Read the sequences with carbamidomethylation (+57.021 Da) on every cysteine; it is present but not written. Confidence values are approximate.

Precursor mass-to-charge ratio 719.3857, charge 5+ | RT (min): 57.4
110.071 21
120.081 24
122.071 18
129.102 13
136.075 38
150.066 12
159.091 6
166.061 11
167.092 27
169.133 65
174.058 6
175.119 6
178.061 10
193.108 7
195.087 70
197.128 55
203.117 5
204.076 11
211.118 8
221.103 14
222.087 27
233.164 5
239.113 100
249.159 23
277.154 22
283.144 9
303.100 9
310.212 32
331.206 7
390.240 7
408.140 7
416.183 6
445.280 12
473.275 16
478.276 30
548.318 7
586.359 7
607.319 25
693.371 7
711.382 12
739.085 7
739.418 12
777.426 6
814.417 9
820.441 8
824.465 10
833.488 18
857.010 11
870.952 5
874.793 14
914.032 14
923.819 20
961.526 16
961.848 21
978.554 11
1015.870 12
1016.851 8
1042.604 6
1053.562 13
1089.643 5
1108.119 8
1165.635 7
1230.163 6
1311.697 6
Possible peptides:
1. THPVLYLFYEDMKENPKREIQKILEFVGR (99%)
Molecular formula: C166H258N42O45S; Mass error: +0.3 ppm; Share of listed intensity explained: 69%; Order not fixed by the main ion series: T1-H2, P3-V4, P16-I20, Q21-K22, V27-G28
Annotation: [(175.12, "y1"), (331.21, "y3"), (478.28, "y4"), (607.32, "y5"), (833.49, "y7"), (1089.64, "y9"), (857.01, "y14++"), (914.03, "y15++"), (978.55, "y16++"), (1042.60, "y17++"), (1108.12, "y18++"), (739.09, "y18+++"), (1165.64, "y19++"), (777.43, "y19+++"), (1230.16, "y20++"), (820.44, "y20+++"), (1311.70, "y21++"), (874.79, "y21+++"), (923.82, "y22+++"), (1015.87, "y24+++"), (1053.56, "y25+++"), (239.11, "b2"), (548.32, "b5"), (711.38, "b6"), (824.47, "b7"), (221.10, "b2-H2O"), (693.37, "b6-H2O"), (211.12, "a2"), (169.13, "int. PV-CO"), (197.13, "int. PV"), (249.16, "int. LY-CO"), (277.15, "int. LY"), (310.21, "int. PVL"), (390.24, "int. LYL"), (408.14, "int. YED"), (473.28, "int. PVLY"), (586.36, "int. PVLYL"), (110.07, "imm(H)"), (120.08, "imm(F)"), (136.08, "imm(Y)"), (739.42, "y18+++ M+1")]

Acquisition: The sample was sourced from Homo sapiens. For digestion, trypsin was used. The data were collected using HCD fragmentation.